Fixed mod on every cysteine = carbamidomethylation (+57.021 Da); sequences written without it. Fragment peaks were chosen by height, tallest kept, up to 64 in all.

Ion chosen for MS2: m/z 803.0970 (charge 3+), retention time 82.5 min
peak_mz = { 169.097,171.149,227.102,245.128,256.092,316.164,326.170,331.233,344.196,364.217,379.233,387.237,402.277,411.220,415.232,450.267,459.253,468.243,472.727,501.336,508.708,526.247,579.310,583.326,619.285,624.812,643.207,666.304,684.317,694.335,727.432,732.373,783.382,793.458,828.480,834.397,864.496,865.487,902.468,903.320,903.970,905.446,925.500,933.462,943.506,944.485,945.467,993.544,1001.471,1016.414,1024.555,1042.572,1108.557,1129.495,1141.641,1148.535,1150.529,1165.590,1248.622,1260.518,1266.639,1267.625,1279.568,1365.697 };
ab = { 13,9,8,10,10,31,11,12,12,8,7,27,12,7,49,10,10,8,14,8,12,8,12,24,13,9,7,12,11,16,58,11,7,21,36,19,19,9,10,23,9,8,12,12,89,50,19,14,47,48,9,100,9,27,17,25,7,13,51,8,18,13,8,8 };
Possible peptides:
* APFVPAPLAEDGTVVDTPEVAALK - almost certain, 99%
Modifications: none
Elemental formula: C110H175N25O35
Precursor mass error: +0.4 ppm
Order taken from the database: A1-P2, P5-A6, P7-L8, P18-E19, V20-A21, A22-K24
Fragment matches:
| m/z | ion |
|---|---|
| 1042.572 | y10 |
| 943.506 | y9 |
| 727.432 | y7 |
| 1248.622 | b13-H2O |
| 415.232 | b4 |
| 828.480 | y8 |
| 316.164 | b3 |
| 387.237 | a4 |
| 583.326 | b6 |
| 793.458 | b8 |
| 864.496 | b9 |
| 1266.639 | b13 |
| 1141.641 | y11 |
| 993.544 | b10 |
| 169.097 | b2 |
| 1165.590 | b12 |
| 344.196 | internal PFV |
| 579.310 | internal PAPLAE |
| 925.500 | y9-H2O |
| 331.233 | y3 |
| 326.170 | internal PEV |
| 245.128 | internal PF |
| 450.267 | internal PAPLA |
| 903.970 | y18-H2O++ |
| 1024.555 | y10-H2O |
| 1108.557 | b11 |
| 364.217 | y7++ |
| 501.336 | y5 |
| 526.247 | internal PLAED |
| 1365.697 | b14 |
| 468.243 | internal PEVAA |
| 227.102 | internal PE |
| 379.233 | internal PAPL |
| 411.220 | internal PLAE |

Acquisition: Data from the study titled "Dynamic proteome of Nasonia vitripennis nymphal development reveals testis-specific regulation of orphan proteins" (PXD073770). Derived from Nasonia vitripennis. Digest: trypsin. The instrument was Q Exactive HF.